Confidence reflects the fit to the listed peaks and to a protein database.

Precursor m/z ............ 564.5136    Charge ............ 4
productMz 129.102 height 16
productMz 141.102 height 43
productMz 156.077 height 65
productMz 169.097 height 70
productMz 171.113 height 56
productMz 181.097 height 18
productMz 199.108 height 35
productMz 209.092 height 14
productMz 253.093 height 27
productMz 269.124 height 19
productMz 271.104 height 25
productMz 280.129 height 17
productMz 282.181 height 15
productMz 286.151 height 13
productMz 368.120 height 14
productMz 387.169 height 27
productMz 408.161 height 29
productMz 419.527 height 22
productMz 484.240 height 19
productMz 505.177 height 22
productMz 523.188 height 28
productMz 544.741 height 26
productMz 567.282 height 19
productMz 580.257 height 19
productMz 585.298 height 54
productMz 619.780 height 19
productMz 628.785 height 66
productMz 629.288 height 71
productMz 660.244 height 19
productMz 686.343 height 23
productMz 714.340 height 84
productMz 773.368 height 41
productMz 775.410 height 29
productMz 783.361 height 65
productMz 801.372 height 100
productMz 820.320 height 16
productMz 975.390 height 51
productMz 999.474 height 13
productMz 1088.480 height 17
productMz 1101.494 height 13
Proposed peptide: ERIGEESPTPAISDLHDHDH (confidence 0.99)
Mods: none | Error: +0.1 ppm | Backbone bonds with an ion: 14 of 19
Peak labels: b7 = 801.37 | b6 = 714.34 | y11 2+ iso1 = 629.29 | int. PA = 169.10 | y11 2+ = 628.79 | b7-H2O = 783.36 | y1 = 156.08 | int. IG = 171.11 | b5 = 585.30 | y8 = 975.39 | int. PA-CO = 141.10 | a7 = 773.37 | int. PT = 199.11 | y3 = 408.16 | y4 = 523.19 | y2-H2O = 253.09 | y6 2+ = 387.17 | y9 2+ = 544.74 | y2 = 271.10 | a6 = 686.34 | y11 3+ = 419.53 | y4-H2O = 505.18 | y11-H2O 2+ = 619.78 | int. PAISD = 484.24 | y5 = 660.24 | b5-H2O = 567.28 | b2-NH3 = 269.12 | y10 2+ = 580.26 | int. PT-H2O = 181.10 | y9 = 1088.48 | int. PAI = 282.18 | int. DHD = 368.12 | b2 = 286.15 | b9 = 999.47

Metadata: Sample source (organism): Mycobacterium tuberculosis TBR27. The digesting enzyme was trypsin. Measurements were performed with Q Exactive as the instrument.